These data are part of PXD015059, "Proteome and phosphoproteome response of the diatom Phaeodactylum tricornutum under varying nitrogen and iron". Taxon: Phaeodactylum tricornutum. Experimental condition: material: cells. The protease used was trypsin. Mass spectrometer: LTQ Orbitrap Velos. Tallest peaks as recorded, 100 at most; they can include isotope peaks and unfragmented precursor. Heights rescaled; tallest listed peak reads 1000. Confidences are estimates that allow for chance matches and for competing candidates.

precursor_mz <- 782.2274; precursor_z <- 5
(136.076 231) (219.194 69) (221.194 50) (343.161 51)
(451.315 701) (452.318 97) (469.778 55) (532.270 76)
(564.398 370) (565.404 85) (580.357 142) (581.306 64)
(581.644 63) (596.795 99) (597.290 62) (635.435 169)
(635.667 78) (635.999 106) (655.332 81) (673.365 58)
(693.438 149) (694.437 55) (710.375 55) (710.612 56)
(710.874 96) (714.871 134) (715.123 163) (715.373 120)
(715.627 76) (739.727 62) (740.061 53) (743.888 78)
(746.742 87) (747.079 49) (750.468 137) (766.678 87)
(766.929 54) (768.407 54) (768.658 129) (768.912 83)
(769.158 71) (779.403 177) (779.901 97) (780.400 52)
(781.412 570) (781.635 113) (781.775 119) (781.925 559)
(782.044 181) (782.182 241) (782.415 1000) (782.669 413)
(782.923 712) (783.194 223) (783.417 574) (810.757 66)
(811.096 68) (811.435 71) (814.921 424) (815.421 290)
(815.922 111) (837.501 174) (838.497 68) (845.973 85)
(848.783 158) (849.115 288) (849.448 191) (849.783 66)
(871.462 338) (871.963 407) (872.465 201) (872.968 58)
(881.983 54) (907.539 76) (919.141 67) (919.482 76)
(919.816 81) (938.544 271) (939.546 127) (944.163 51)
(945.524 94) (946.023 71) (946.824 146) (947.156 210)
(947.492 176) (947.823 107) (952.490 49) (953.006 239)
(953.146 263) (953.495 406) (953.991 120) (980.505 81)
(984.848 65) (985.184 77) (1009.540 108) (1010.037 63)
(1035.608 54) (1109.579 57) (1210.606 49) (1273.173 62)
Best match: (itraq8)-SGTSM(ox)AAPHVAGVAALYLQAGRNPNTITSDALK(itraq8) - 99%
PTMs: an iTRAQ 8-plex tag on the N-terminus, oxidation on M5 and an iTRAQ 8-plex tag on K33
Monoisotopic mass: 3906.0883 Da
Precursor mass error: +3.2 ppm
Backbone bonds with an ion: 16 of 32
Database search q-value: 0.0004
From protein: subtilisin (PHATRDRAFT_48492, B7G7C4)
Organism: Phaeodactylum tricornutum
Interpreted peaks: imm. Y 136.076, y1+ 451.315, y1+ 13C 452.318, y6++ 469.778, y2+ 564.398, y2+ 13C 565.404, y3+ 635.435, b13++ 743.888, y4+ 750.468, b14++ 779.403, b14++ 13C 779.901, b14++ 13C2 780.400, b22+++ 810.757, b22+++ 13C 811.096, b22+++ 13C2 811.435, b15++ 814.921, b15++ 13C 815.421, b15++ 13C2 815.922, y5+ 837.501, y5+ 13C 838.497, y13++ 845.973, b23+++ 848.783, b23+++ 13C 849.115, b23+++ 13C2 849.448, b23+++ 13C3 849.783, b16++ 871.462, b16++ 13C 871.963, b16++ 13C2 872.465, b16++ 13C3 872.968, b25+++ 919.141, b25+++ 13C 919.482, b25+++ 13C2 919.816, y6+ 938.544, y6+ 13C 939.546, y15++ 945.524, y15++ 13C 946.023, b17++ 953.006, b18++ 1009.540, b18++ 13C 1010.037